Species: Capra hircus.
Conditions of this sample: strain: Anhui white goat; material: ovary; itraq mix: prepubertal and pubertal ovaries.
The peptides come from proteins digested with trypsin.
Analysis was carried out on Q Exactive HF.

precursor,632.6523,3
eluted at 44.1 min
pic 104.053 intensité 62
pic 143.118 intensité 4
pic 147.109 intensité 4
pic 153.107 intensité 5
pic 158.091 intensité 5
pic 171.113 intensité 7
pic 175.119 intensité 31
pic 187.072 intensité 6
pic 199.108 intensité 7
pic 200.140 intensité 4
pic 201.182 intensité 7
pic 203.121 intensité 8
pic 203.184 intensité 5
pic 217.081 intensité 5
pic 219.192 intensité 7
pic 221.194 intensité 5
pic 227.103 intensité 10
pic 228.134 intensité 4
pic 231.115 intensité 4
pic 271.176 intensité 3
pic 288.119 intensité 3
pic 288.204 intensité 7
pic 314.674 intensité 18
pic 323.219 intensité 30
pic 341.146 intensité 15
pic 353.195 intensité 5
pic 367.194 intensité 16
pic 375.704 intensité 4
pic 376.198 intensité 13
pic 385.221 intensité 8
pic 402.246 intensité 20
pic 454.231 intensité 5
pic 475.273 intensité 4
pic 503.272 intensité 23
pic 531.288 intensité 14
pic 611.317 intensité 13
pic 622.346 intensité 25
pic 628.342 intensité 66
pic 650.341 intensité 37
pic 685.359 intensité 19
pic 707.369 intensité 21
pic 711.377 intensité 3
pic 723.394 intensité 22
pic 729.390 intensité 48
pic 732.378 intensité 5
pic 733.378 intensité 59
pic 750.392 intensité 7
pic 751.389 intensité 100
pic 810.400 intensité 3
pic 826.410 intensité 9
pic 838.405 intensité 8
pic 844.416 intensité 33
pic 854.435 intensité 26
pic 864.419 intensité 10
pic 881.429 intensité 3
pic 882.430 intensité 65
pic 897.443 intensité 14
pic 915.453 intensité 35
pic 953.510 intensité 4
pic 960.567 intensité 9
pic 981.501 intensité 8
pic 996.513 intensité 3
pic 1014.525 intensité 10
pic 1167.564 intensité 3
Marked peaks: 175.119: y1; 288.204: y2; 402.246: y3; 531.288: y4; 628.342: y5; 314.674: y5^2; 729.390: y6; 844.416: y7; 915.453: y8; 1014.525: y9; 503.272: b2; 650.341: b3; 751.389: b4; 882.430: b5; 981.501: b6; 1167.564: b8; 158.091: y1-17; 271.176: y2-17; 385.221: y3-17; 611.317: y5-17; 711.377: y6-18; 826.410: y7-18; 897.443: y8-18; 996.513: y9-18; 733.378: b4-18; 864.419: b5-18; 622.346: a3; 723.394: a4; 854.435: a5; 953.510: a6; 143.118: internal VA-28; 171.113: internal VA; 187.072: internal AD; 199.108: internal TP; 200.140: internal NL-28; 203.121: internal MV-28; 217.081: internal DT; 227.103: internal PE; 228.134: internal NL; 231.115: internal MV; 288.119: internal ADT; 341.146: internal PEN; 454.231: internal PENL; 104.053: M immonium
Peptide candidates:
* [iTRAQ8plex]-Q[Ammonia-loss]SFTMVADTPENLR: moderate, 75%
Precursor neutral mass: 1894.935 Da